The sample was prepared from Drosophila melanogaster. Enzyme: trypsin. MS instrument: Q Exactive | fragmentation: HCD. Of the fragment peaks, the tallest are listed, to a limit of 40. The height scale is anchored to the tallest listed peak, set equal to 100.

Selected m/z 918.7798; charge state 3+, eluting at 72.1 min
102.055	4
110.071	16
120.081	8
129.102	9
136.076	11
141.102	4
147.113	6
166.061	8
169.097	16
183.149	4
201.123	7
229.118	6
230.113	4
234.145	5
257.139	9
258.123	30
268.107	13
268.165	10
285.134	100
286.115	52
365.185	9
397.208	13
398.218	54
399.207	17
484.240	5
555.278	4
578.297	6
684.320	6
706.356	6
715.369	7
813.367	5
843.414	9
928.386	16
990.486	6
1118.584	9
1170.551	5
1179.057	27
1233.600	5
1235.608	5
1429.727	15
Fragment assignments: 147.113: y1 +K; 234.145: y2 +S; 365.185: y3 +M; 578.297: y5 +NV; 706.356: y6 +Q; 843.414: y7 +H; 990.486: y8 +F; 1118.584: y9 +K; 1233.600: y10 +D; 1429.727: y12 +PV; 715.369: y12++; 1179.057: y21++; 1235.608: y22++ +I; 285.134: b2 +FH; 398.218: b3 +I; 129.102: y1-H2O; 1170.551: y21-NH3++; 257.139: a2; 141.102: int PA-CO; 169.097: int PA; 201.123: int VE-CO; 229.118: int VE; 268.165: int PAV; 397.208: int PAVE; 484.240: int PAVES; 555.278: int PAVESA; 102.055: immonium E; 110.071: immonium H; 120.081: immonium F
Peptide: FHIPAVESAEEDPVDKFHQNVMSK [99%]
Mods: none
Formula: C122H184N32O39S
Calculated monoisotopic mass: 2753.3119 Da
Matched intensity: 70%
Bonds covered: 12 of 23
Organism: Drosophila melanogaster
Neutral mass: 2753.318 Da